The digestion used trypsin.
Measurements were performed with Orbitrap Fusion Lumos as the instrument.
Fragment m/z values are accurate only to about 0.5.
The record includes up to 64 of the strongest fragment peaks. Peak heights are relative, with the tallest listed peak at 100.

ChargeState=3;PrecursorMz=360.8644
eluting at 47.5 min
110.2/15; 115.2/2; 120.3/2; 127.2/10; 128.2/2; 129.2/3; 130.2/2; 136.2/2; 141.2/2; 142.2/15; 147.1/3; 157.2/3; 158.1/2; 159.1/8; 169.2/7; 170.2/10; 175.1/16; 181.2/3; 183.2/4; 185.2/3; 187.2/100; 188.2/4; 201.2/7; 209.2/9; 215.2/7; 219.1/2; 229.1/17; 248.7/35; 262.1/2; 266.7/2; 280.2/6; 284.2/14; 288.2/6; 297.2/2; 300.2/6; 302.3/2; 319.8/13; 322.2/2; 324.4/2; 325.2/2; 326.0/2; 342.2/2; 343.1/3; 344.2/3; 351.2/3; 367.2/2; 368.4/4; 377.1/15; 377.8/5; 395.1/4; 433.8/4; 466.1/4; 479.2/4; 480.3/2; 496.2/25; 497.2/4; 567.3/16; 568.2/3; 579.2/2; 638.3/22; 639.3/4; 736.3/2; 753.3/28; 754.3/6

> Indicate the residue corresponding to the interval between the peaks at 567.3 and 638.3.
A gap of 71.0 fits alanine (A), residue mass 71.0.

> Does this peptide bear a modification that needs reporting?
No, nothing to report.

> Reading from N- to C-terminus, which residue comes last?
R (arginine).

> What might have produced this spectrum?
DVIDAAHALR
How sure: confident, 99%

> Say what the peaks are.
{"imm(H)": 110.2, "y1": 175.1, "a2": 187.2, "b5-H2O^2+ or y4^2+": 248.7, "y5^2+ or b6-H2O^2+": 284.2, "y2": 288.2, "a3": 300.2, "y6^2+": 319.8, "y3-NH3": 342.2, "y7^2+": 377.1, "y8^2+": 433.8, "y4-NH3": 479.2, "y4": 496.2, "y4 13C": 497.2, "y5": 567.3, "y5 13C": 568.2, "y6": 638.3, "y6 13C": 639.3, "y7": 753.3, "y7 13C": 754.3}